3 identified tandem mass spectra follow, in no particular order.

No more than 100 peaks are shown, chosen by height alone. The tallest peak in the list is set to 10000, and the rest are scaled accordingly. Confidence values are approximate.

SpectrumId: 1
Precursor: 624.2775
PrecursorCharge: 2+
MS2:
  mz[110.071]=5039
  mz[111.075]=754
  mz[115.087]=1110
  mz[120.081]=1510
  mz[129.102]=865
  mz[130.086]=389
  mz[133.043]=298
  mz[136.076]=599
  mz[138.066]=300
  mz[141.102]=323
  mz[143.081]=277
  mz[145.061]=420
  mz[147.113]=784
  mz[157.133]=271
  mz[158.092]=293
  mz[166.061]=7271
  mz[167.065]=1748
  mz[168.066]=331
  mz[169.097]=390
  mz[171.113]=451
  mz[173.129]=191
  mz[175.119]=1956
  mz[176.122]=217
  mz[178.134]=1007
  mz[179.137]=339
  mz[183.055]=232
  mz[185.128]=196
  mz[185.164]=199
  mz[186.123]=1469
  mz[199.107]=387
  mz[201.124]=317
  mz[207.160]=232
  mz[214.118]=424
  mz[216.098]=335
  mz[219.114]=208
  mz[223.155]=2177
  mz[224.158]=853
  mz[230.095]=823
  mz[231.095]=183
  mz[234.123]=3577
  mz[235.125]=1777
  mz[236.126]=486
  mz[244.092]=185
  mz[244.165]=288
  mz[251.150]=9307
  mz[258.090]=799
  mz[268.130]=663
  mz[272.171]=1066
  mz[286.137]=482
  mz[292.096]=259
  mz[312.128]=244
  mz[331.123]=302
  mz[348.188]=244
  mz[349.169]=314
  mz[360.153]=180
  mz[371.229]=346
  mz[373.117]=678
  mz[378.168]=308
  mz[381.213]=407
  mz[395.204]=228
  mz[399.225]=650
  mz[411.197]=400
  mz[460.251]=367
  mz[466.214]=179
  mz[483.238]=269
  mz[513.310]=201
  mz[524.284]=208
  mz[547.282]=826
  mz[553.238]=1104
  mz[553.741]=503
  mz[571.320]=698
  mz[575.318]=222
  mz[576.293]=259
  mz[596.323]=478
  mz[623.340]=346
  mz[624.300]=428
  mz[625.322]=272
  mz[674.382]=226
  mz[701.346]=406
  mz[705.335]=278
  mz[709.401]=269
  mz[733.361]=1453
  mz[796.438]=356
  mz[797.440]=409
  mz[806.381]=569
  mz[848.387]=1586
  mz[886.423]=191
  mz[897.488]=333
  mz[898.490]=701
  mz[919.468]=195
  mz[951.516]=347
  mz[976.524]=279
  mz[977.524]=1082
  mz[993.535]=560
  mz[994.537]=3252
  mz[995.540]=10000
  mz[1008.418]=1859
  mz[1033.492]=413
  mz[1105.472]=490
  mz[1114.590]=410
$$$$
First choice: AAPC[Carbamidomethyl]DWSGVER 90%
Labelled peaks: y_1 (175.119); y_8 (1008.418); y_7 (848.387); y_6 (733.361); a_2 (115.087); y_9++ (553.238); y_5 (547.282); y_9++ isotope (553.741); y_9 (1105.472); y_4 (460.251); imm. C(cam) (133.043); y_1-NH3 (158.092); b_2 (143.081); y_1 isotope (176.122)

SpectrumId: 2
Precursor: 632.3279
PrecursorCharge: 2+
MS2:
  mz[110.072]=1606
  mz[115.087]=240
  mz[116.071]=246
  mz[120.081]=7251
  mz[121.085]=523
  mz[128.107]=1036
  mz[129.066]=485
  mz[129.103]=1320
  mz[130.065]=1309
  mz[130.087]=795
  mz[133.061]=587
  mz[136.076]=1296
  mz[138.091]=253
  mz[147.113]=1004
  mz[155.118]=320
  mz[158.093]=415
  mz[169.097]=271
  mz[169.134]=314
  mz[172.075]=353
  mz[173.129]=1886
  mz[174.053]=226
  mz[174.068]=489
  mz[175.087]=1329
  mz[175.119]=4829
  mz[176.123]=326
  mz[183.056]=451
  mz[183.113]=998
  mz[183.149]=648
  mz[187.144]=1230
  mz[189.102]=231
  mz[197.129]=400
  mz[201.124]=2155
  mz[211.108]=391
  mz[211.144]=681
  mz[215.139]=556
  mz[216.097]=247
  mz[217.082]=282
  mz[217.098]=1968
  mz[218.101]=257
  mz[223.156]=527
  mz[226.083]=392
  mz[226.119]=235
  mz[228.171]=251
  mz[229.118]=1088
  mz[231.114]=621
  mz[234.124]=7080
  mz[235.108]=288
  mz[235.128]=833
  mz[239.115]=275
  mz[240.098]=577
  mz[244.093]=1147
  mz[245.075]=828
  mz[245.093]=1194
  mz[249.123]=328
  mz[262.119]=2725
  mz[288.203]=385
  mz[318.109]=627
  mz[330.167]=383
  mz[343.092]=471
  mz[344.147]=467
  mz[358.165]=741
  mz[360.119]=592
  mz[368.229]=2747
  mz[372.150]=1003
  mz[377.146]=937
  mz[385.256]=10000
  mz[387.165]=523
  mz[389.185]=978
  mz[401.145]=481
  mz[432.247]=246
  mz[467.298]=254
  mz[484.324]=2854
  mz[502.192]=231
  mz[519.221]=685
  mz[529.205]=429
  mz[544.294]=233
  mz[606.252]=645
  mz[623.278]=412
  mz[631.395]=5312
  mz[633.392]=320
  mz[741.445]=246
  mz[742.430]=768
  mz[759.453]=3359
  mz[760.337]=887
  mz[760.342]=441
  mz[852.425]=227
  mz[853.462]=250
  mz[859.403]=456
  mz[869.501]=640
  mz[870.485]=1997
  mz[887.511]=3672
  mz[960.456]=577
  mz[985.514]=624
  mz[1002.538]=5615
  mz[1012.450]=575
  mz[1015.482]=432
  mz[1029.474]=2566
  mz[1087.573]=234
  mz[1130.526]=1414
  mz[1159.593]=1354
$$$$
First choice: NFDQQFVPLR 99%
Labelled peaks: y_3 (385.256); imm. F (120.081); a_2 (234.124); y_8 (1002.538); y_1 (175.119); y_7 (887.511); y_6 (759.453); y_4 (484.324); y_3-NH3 (368.229); b_2 (262.119); y_7-NH3 (870.485); b_2-NH3 (245.093); internal-DQ (244.093); internal-DQQ (372.150); b_3 (377.146); a_2 isotope (235.128); y_6-NH3 (742.430); internal-FDQQ (519.221); internal-PL (211.144); internal-PL-CO (183.149); y_8-NH3 (985.514); b_3-NH3 (360.119); imm. F isotope (121.085); y_1-NH3 (158.093); internal-VP (197.129); y_2 (288.203); y_1 isotope (176.123); internal-VP-CO (169.134); y_4-NH3 (467.298); internal-DQ-CO (216.097)

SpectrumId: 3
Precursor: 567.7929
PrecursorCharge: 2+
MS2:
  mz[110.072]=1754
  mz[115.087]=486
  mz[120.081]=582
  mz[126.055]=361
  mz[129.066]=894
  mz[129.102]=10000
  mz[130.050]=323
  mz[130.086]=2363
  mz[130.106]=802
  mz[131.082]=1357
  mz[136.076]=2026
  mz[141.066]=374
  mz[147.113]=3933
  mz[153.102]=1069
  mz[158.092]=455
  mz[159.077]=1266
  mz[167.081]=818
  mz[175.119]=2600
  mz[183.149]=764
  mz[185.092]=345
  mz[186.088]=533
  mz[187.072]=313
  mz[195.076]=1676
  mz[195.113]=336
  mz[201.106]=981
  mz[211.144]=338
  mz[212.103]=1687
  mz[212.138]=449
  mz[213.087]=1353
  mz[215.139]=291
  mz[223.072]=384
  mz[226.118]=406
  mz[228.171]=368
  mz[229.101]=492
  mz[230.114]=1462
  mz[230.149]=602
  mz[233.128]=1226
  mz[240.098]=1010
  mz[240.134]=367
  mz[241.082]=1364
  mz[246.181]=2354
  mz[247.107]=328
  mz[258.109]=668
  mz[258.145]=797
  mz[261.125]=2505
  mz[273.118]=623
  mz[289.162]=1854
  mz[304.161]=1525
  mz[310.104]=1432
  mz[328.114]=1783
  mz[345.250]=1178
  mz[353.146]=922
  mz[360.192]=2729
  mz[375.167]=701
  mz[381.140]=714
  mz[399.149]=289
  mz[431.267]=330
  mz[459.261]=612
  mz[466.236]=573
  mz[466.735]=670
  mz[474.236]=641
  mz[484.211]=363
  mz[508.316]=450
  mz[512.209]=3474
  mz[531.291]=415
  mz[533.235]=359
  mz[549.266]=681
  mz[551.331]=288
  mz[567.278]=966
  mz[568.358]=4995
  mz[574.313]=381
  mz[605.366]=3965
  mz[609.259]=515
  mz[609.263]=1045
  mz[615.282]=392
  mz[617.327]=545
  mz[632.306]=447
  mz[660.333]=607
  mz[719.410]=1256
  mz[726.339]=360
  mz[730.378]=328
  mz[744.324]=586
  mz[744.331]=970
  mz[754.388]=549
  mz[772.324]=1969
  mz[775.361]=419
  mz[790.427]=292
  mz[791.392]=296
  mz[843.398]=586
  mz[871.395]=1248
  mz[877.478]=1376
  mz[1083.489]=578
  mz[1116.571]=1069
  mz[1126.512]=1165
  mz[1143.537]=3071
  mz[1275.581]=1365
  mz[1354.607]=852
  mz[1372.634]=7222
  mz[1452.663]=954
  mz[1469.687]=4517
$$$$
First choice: QESANPYVVK 99%
Labelled peaks: y_1-H2O (129.102); y_5 (605.366); y_1 (147.113); b_5-H2O (512.209); internal-PYV (360.192); y_1-NH3 (130.086); y_2 (246.181); imm. Y (136.076); b_7-H2O (772.324); b_3-NH3 (328.114); a_2 (230.114); y_8 (877.478); b_2-NH3 (241.082); y_6 (719.410); b_8-H2O (871.395); y_3 (345.250); b_6-H2O (609.263); b_2-H2O (240.098); y_1-H2O isotope (130.106); internal-NPY (375.167); b_2 (258.109); internal-NPYV (474.236); internal-SAN (273.118); internal-PYVV (459.261); y_4 (508.316); y_2-H2O (228.171); b_4-NH3 (399.149)

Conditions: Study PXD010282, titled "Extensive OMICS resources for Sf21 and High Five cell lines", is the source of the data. The study covers Spodoptera frugiperda and Trichoplusia ni. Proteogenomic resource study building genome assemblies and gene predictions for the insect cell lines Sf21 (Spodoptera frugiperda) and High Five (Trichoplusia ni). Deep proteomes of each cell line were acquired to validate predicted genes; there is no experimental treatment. Digestion was done with trypsin. Processing: isotope clusters collapsed and converted to charge 1; other peaks left as measured.